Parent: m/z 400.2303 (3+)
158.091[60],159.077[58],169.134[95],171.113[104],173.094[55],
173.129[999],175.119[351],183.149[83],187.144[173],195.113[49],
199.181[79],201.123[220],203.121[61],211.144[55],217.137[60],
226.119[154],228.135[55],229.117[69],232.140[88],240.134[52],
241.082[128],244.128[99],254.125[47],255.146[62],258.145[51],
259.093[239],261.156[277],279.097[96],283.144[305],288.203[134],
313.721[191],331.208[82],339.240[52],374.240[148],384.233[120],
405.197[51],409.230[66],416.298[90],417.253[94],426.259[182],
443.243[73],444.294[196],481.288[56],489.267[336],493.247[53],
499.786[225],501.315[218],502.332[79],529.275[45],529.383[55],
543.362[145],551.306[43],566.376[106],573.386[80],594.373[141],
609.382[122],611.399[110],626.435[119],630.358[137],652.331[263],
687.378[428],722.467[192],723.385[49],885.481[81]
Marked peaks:
| m/z | ion |
|---|---|
| 173.129 | a_2 |
| 201.123 | b_2 |
| 259.093 | y_2-18 |
| 339.240 | PLK internal |
| 384.233 | LNR internal |
| 405.197 | y_3 |
| 443.243 | y_7^2 |
| 481.288 | LNRP internal |
| 499.786 | y_8^2 |
| 885.481 | y_7 |
Candidate: SLLNRPLKEE, probability 0.90
Mods: none; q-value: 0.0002; Species: Ruegeria pomeroyi; Precursor neutral mass: 1197.669 Da; Stretches of unproven order: S1-L2, N4-L7, K8-E10
Probable co-eluting peptide: LGEGLVGR (2+, m/z 400.74): b_2 171.113, y_1 175.119, y_2 232.140, y_3 331.208, y_4 444.294, y_5 501.315, y_6 630.358, y_7 687.378

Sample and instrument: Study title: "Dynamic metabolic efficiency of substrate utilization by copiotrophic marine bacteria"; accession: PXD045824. Species listed for the study: Alteromonas macleodii and Ruegeria pomeroyi DSS-3. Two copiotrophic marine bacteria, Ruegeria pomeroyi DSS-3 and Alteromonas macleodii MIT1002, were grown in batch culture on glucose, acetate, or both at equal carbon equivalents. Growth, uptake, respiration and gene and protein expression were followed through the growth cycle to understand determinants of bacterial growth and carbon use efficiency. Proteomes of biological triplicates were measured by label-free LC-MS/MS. Enzymatic digestion was performed using trypsin. Spectrometer: Orbitrap Fusion.